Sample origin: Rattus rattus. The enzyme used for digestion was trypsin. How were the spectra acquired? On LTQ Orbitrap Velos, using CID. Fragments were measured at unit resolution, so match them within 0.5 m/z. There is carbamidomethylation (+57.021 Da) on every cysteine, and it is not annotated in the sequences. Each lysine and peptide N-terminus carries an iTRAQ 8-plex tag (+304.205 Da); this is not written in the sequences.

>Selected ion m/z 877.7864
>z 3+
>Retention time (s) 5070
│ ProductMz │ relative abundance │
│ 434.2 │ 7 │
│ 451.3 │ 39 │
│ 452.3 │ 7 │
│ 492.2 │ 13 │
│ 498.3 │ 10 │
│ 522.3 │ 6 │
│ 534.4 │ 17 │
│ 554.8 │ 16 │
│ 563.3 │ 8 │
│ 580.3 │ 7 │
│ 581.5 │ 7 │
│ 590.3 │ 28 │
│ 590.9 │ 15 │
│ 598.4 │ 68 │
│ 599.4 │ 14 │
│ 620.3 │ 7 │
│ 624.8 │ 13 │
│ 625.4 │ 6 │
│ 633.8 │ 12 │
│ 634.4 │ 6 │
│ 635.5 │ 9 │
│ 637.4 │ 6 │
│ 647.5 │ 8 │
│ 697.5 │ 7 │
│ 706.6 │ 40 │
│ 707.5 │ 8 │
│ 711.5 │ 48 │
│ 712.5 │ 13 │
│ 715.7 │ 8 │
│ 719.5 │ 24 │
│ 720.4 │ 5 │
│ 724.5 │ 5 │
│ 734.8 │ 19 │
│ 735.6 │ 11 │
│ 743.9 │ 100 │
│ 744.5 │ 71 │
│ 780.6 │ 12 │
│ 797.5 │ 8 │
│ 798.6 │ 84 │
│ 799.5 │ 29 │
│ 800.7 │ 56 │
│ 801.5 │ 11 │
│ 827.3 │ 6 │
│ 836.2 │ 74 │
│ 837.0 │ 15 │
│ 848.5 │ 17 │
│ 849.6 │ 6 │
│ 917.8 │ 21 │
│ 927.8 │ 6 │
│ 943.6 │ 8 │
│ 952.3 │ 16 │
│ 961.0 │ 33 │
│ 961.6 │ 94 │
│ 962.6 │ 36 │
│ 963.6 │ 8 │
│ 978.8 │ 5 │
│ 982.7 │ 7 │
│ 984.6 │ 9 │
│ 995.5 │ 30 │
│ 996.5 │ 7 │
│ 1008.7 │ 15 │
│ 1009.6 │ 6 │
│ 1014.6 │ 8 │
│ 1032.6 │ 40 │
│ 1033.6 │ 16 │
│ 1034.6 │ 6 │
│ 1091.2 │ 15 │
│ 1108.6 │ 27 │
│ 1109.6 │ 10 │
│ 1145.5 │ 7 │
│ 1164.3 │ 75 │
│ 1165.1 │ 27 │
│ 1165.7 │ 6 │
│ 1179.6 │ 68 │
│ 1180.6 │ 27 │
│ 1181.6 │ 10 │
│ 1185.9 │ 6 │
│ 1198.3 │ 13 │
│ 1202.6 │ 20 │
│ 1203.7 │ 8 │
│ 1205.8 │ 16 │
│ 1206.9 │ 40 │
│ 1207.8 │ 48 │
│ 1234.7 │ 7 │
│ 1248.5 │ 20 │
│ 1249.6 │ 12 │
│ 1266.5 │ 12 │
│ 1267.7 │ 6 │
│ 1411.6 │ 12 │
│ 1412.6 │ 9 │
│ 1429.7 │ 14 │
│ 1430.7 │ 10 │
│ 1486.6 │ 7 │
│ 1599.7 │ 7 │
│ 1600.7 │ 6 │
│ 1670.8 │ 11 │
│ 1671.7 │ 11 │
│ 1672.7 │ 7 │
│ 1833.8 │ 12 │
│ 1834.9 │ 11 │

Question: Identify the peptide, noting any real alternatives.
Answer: EDAVEM(ox)LASYGLAYSLM(ox)K 99%

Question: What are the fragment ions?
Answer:
  451.3 y1
  452.3 y1+i
  498.3 b6^2
  554.8 b7^2
  598.4 y2
  599.4 y2+i
  620.3 b3
  633.8 b9^2
  706.6 b10-H2O^2
  711.5 y3
  712.5 y3+i
  715.7 b10^2
  719.5 b4
  720.4 b4+i
  743.9 b11^2
  780.6 y4-H2O
  798.6 y4
  799.5 y4+i
  800.7 b12^2
  836.2 b13^2
  848.5 b5
  849.6 b5+i
  917.8 b14^2
  943.6 y5-H2O
  952.3 b15-H2O^2
  961.0 b15^2
  961.6 y5
  962.6 y5+i
  995.5 b6
  996.5 b6+i
  1008.7 b16-H2O^2
  1014.6 y6-H2O
  1032.6 y6
  1033.6 y6+i
  1091.2 b17^2
  1108.6 b7
  1109.6 b7+i
  1179.6 b8
  1180.6 b8+i
  1202.6 y8
  1203.7 y8+i
  1429.7 b10
  1430.7 b10+i
  1486.6 b11
  1599.7 b12
  1600.7 b12+i
  1670.8 b13
  1671.7 b13+i
  1833.8 b14
  1834.9 b14+i

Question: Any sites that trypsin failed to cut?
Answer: The peptide contains none.

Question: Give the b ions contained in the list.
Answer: b3, b4, b5, b6, b7, b8, b9, b10, b11, b12, b13, b14, b15 and b17.